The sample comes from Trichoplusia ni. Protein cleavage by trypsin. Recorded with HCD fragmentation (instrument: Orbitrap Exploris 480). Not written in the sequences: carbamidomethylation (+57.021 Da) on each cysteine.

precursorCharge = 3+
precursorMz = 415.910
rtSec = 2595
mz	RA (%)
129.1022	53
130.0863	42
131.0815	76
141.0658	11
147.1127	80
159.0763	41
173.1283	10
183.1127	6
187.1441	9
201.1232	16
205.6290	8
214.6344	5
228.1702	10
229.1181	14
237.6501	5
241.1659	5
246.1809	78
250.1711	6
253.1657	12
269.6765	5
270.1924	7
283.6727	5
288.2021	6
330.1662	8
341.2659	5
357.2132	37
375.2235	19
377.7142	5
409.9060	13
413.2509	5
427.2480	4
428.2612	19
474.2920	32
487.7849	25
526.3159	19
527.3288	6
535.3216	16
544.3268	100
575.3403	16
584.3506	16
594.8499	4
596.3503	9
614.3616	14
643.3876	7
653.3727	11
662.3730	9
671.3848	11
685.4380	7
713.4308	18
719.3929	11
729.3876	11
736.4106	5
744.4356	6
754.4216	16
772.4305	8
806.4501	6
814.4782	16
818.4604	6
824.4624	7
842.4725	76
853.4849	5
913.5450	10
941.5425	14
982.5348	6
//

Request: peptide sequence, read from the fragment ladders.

Precursor m/z 415.910, charge 3+, neutral mass 1244.708 Da.

y series, C-terminal residue first, counted from water plus a proton (19.018):
y1 147.1127: +128.0949 = K
y2 246.1809: +99.0682 = V
y3 375.2235: +129.0426 = E
y4 474.2920: +99.0685 = V
y5 575.3403: +101.0483 = T
y6 662.3730: +87.0327 = S
y7 719.3929: +57.0199 = G
y8 818.4604: +99.0675 = V
Spacing between the final y ion and MH+: 427.26 = an unresolved gap

Beginning at a proton (1.007), read the b ions from the N-terminus:
b2 159.0763: +158.0690 = maybe A + S, or G + T; order not shown
b4 428.2612: +269.1849 = maybe L/I + R; order not shown
b5 527.3288: +99.0676 = V
b6 584.3506: +57.0218 = G
b7 671.3848: +87.0342 = S
b8 772.4305: +101.0457 = T

These steps get as far as [158.0690 Da][269.1849 Da]VGSTVEVK, leaving the gaps open.

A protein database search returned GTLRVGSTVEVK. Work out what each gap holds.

GT weighs 158.069, for the gap of 158.0690.
LR weighs 269.185, for the gap of 269.1849.
The peptide's calculated mass is 1244.709 Da.

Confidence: very strong
Identified fragments: {"y10(2+)": 544.3268, "y1": 147.1127, "y2": 246.1809, "a2": 131.0815, "y1-H2O": 129.1022, "y1-NH3": 130.0863, "b2": 159.0763, "y3-H2O": 357.2132, "y4": 474.2920, "y9(2+)": 487.7849, "y3": 375.2235, "b4": 428.2612, "y5": 575.3403, "y10-H2O(2+)": 535.3216, "b6": 584.3506, "b8-H2O": 754.4216, "int. TV": 201.1232, "int. VE": 229.1181, "precursor-H2O(3+)": 409.9060, "b7": 671.3848, "b7-H2O": 653.3727, "b2-H2O": 141.0658, "y7": 719.3929, "int. TV-CO": 173.1283, "y2-H2O": 228.1702, "y6": 662.3730, "b8": 772.4305, "int. TVE": 330.1662, "b4-H2O(2+)": 205.6290, "a7": 643.3876, "int. LR": 270.1924, "y8": 818.4604, "b5": 527.3288, "int. TV-H2O": 183.1127, "a8": 744.4356, "b10-H2O": 982.5348, "b4(2+)": 214.6344, "y4(2+)": 237.6501, "b9-H2O": 853.4849, "b8-H2O(2+)": 377.7142, "b6-H2O(2+)": 283.6727, "y11(2+)": 594.8499, "b9-H2O(2+)": 427.2480}